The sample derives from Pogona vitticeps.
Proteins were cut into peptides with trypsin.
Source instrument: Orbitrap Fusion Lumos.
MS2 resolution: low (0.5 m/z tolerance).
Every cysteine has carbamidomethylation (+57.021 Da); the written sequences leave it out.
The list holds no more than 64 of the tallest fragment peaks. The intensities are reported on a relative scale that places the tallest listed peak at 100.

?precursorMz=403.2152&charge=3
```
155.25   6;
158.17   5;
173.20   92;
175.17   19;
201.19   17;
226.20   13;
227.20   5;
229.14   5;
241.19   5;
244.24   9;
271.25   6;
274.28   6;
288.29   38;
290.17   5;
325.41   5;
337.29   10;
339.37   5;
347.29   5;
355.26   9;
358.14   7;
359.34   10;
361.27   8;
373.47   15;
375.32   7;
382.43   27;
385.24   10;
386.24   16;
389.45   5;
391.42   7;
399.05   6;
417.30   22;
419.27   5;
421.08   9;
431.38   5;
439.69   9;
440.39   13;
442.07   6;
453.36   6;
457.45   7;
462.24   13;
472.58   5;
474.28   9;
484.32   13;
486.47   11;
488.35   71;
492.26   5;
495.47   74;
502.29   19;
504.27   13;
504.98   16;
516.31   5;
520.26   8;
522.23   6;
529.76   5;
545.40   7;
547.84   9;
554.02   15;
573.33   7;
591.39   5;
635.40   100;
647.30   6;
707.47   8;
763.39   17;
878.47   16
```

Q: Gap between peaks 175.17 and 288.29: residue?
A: A gap of 113.12 fits leucine or isoleucine (L/I), residue mass 113.08.

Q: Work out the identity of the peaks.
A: {"y1": 175.17, "y2": 288.29, "y3": 417.30, "y4": 488.35, "y5": 635.40, "y6++": 382.43, "y7": 878.47, "y7++": 439.69, "y8++": 504.27, "y9++": 554.02, "b2": 201.19, "b5": 573.33, "y1-NH3": 158.17, "y2-NH3": 271.25, "y8-H2O++": 495.47, "a2": 173.20}

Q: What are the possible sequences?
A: TVEDKFAELR
Probability correct: 0.99

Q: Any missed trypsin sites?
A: Missed after K5; count 1.

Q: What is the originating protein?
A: Spectrin beta chain (SPTBN2, A0ABM5F3V8), residues 1478 to 1487.